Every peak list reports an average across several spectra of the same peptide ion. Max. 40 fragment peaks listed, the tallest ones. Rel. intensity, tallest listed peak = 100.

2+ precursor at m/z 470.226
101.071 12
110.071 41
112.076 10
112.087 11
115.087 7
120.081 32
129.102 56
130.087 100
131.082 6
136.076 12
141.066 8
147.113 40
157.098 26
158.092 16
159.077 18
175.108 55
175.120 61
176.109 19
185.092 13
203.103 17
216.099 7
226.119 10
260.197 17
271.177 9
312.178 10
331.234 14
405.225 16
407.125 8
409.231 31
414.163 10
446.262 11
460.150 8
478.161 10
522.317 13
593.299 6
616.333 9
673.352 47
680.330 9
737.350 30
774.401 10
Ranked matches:
#1 TTGSM(+15.99)DALK | 99%
Chemical formula: C37H66N10O16S
Monoisotopic mass: 938.4379 Da
Backbone bonds with an ion: 7 of 8
Source protein: L-arabinose-binding periplasmic protein (araF, P02924)
Organism: Escherichia coli
Residues whose order the peaks leave open: none
Explained peaks:
129.102  y1-H2O
130.087  y1-NH3
147.113  y1
175.108  a2
176.109  a2 isotope
185.092  b2-H2O
203.103  b2
260.197  y2
331.234  y3
407.125  internal GSM(+15.99)D
446.262  y4
593.299  y5
616.333  y6-CH4SO
673.352  y7-CH4SO
680.330  y6
737.350  y7
774.401  y8-CH4SO

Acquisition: The sample material stems from Escherichia coli. Fragmentation type: HCD.